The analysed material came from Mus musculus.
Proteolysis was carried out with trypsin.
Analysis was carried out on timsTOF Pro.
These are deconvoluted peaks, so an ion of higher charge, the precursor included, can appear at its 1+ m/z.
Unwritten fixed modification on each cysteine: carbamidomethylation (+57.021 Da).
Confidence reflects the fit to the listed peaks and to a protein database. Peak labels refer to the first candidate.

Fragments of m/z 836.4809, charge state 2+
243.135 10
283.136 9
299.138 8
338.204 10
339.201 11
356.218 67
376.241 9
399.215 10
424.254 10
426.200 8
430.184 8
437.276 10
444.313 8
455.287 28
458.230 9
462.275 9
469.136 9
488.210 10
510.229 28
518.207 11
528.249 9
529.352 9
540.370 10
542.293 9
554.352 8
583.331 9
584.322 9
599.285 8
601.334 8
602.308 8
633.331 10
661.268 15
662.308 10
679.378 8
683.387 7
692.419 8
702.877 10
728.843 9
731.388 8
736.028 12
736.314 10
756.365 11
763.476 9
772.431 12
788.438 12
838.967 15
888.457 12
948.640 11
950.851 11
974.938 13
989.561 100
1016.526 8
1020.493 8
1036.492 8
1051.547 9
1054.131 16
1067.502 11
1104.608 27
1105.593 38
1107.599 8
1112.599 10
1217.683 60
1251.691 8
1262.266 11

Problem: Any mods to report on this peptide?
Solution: No, none to report.

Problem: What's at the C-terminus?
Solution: Lysine, i.e. K.

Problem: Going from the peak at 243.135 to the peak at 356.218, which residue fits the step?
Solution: Subtraction gives 113.083, which matches the residue mass of leucine or isoleucine (L/I) (113.084).

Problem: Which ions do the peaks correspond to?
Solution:
m/z 444.313: y4
m/z 763.476: y7
m/z 989.561: y9
m/z 1104.608: y10
m/z 1217.683: y11
m/z 243.135: b2
m/z 356.218: b3
m/z 455.287: b4
m/z 683.387: b6
m/z 338.204: b3-H2O
m/z 437.276: b4-H2O

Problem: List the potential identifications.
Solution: ELLVLDPEAFTILAK
Confidence: 0.99

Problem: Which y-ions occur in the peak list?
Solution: y4, y7, y9, y10 and y11.

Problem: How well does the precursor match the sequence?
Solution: Computed m/z 836.4820, giving -1.3 ppm error.

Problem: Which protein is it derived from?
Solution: BBSome complex member BBS1 (Bbs1, Q3V3N7), residues 227 to 241.

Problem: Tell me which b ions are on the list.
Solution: b2, b3, b4 and b6.